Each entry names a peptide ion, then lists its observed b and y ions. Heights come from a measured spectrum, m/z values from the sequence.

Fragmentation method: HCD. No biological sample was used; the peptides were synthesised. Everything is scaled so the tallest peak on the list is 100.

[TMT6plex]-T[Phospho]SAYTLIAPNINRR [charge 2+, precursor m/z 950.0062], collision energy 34
175.1190 100 y1
331.2201 17 y2
411.1842 10 b1
445.2630 4 y3
498.2162 3 b2
558.3470 3 y4
569.2534 5 b3
665.8831 5 y11++
701.4017 4 y12++
732.3167 5 b4
744.9177 28 y13++
769.4427 18 y6
840.4799 20 y7
862.9503 3 b13++
953.5639 10 y8
1059.5325 7 b7
1066.6479 5 y9
1130.5696 4 b8
1167.6957 7 y10
1330.7590 6 y11
1454.7494 4 b11
1488.8281 7 y13

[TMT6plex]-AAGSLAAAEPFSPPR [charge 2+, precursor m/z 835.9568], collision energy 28
301.2073 35 b1
369.2245 26 y3
372.2444 26 b2
429.2659 13 b3
456.2565 8 y4
516.2979 22 b4
629.3820 25 b5
700.3777 100 y6
771.4562 28 b7
829.4203 12 y7
842.4933 22 b8
900.4574 20 y8
971.5359 100 b9
1042.5316 24 y10
1155.6157 9 y11
1215.6571 11 b11
1242.6477 7 y12
1299.6692 20 y13
1302.6891 19 b12
1370.7063 28 y14

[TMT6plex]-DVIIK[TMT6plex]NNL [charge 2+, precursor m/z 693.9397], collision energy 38
345.1971 100 b1
360.1878 1 y3
444.2656 73 b2
472.3105 2 y6++
514.3494 27 b5++
557.3496 80 b3
571.3709 22 b6++
628.3923 29 b7++
670.4337 39 b4
717.4457 35 y4
830.5297 24 y5
943.6138 13 y6
1042.6823 12 y7

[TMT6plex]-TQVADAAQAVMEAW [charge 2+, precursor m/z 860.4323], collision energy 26
205.0972 29 y1
276.1343 43 y2
405.1768 14 y3
536.2173 36 y4
558.3448 7 b3
629.3820 14 b4
744.4089 21 b5
815.4460 29 b6
886.4832 50 b7
1014.5417 43 b8
1085.5789 64 b9
1184.6472 100 b10
1315.6877 21 b11

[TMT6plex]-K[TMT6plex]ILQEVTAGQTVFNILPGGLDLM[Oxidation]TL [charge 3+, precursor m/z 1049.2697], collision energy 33
380.1850 10 y3
493.2690 3 y4
535.8524 7 b5++
585.3865 14 b6++
587.4281 4 b1
635.9104 15 b7++
671.4290 19 b8++
699.9397 10 b9++
763.9689 40 b10++
813.5963 4 b3
814.4928 68 b11++
864.0270 53 b12++
932.4758 90 y9
937.5612 49 b13++
941.6548 4 b4
994.5827 100 b14++
1045.5598 14 y10
1051.1248 90 b15++
1070.6974 7 b5
1107.6667 22 b16++
1169.7659 11 b6
1270.8135 10 b7
1341.8506 12 b8
1398.8721 4 b9
1526.9307 4 b10

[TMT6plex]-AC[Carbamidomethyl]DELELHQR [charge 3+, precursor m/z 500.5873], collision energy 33
175.1190 18 y1
220.6219 24 y3++
277.1639 16 y4++
301.2073 8 b1
303.1775 25 y2
341.6852 5 y5++
398.2272 6 y6++
440.2365 57 y3
461.2380 15 b2
462.7485 1 y7++
553.3205 61 y4
576.2649 72 b3
599.2922 1 b8++
600.2773 1 y9++
663.3215 1 b9++
682.3631 64 y5
705.3075 100 b4
795.4471 16 y6
818.3916 28 b5
924.4897 2 y7
947.4341 31 b6
1060.5182 6 b7

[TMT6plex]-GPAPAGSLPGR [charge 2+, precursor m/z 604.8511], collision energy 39
175.1190 64 y1
232.1404 5 y2
287.1917 97 b1
329.1932 70 y3
377.7140 12 y8++
384.2444 9 b2
413.2325 3 y9++
442.2773 14 y4
455.2816 95 b3
461.7589 3 y10++
529.3093 5 y5
552.3343 3 b4
586.3307 19 y6
623.3714 19 b5
657.3679 10 y7
680.3929 29 b6
754.4206 78 y8
767.4249 100 b7
825.4577 12 y9
880.5090 60 b8
922.5105 57 y10

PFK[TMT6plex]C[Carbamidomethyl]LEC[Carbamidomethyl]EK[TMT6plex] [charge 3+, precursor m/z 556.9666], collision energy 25
245.1284 10 b2
301.6968 19 b3++
333.1781 13 y3++
376.2757 40 y1
381.7121 41 b4++
438.2542 60 b5++
502.7755 89 b6++
505.3183 40 y2
534.2568 10 y6++
582.7908 20 b7++
602.3864 25 b3
647.3121 12 b8++
665.3490 100 y3
712.8857 57 y7++
762.4170 6 b4
786.4199 20 y8++
794.3916 88 y4
875.5010 5 b5
907.4756 16 y5
1004.5436 6 b6
1067.5062 6 y6

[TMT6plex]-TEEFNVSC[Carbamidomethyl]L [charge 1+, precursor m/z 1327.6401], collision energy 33
292.1326 3 y2
331.2179 14 b1
379.1646 2 y3
460.2605 27 b2
589.3031 56 b3
736.3715 38 b4
850.4144 100 b5
949.4828 50 b6
1036.5149 20 b7
1196.5455 7 b8